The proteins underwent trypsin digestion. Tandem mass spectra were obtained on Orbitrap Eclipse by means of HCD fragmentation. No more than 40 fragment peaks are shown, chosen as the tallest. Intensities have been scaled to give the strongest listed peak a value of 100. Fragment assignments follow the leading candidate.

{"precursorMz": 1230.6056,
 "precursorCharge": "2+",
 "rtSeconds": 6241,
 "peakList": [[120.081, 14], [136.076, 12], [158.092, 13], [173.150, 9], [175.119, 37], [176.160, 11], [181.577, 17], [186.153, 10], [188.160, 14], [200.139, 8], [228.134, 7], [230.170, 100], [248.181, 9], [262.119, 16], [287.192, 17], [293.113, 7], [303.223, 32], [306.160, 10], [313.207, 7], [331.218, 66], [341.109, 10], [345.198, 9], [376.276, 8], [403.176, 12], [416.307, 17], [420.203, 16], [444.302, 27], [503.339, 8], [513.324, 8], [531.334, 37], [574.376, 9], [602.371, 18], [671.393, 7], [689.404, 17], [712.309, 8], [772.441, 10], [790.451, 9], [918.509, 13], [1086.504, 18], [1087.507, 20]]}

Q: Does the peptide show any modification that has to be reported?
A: Reportable modification: yes; a TMT 6/10/11-plex tag on the N-terminus.

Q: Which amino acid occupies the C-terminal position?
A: It is arginine (R).

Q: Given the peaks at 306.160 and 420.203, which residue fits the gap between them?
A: The spacing comes out at 114.043. That corresponds to asparagine (N), residue mass 114.043.

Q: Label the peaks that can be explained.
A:
175.119 → y1 +R
306.160 → y2 +M
420.203 → y3 +N
712.309 → y5 +YE
1086.504 → y8 +FNL
331.218 → b1 +(tmt)-T
444.302 → b2 +I
531.334 → b3 +S
602.371 → b4 +A
689.404 → b5 +S
790.451 → b6 +T
918.509 → b7 +Q
158.092 → y1-17
403.176 → y3-17
513.324 → b3-18
671.393 → b5-18
772.441 → b6-18
303.223 → a1
416.307 → a2
503.339 → a3
574.376 → a4
200.139 → internal QV-28
228.134 → internal QV
262.119 → internal FN
293.113 → internal YE
120.081 → Imm-F
136.076 → Imm-Y
230.170 → cleaved tag
1087.507 → y8 M+1

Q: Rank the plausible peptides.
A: (tmt)-TISASTQVQGGDFNLYENMR
Posterior probability: 99%

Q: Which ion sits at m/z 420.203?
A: At m/z 420.203 the ion is y3, which denotes the last 3 residues (NMR), charge 1+.